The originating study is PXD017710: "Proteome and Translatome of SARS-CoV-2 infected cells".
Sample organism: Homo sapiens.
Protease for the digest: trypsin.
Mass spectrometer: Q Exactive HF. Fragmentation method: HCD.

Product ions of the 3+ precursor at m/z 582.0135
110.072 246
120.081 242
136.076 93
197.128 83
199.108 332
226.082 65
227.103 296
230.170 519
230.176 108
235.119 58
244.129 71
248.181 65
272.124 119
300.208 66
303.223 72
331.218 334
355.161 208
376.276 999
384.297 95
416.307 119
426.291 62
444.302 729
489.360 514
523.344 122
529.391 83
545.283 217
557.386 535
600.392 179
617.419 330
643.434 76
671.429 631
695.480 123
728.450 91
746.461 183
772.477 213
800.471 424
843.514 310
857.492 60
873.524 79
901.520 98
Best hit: [+229.1629]-TLLNETPEQIK[+229.1629] (secure)
Calculated monoisotopic mass: 1743.0184 Da; Error: +0.2 ppm; Intensity explained: 80%; Backbone bonds with an ion: 10 of 10; Measured neutral mass: 1743.019 Da
Matched peaks: internal TP (199.108), internal PE (227.103), intact tag (230.170), a1+ (303.223), b1+ (331.218), internal PEQ (355.161), y1+ (376.276), a2+ (416.307), b2-H2O+ (426.291), b2+ (444.302), y2+ (489.360), a3+ (529.391), b3+ (557.386), y3-NH3+ (600.392), y3+ (617.419), a4+ (643.434), b4+ (671.429), y4-H2O+ (728.450), y4+ (746.461), a5+ (772.477), b5+ (800.471), y5+ (843.514), a6+ (873.524), b6+ (901.520)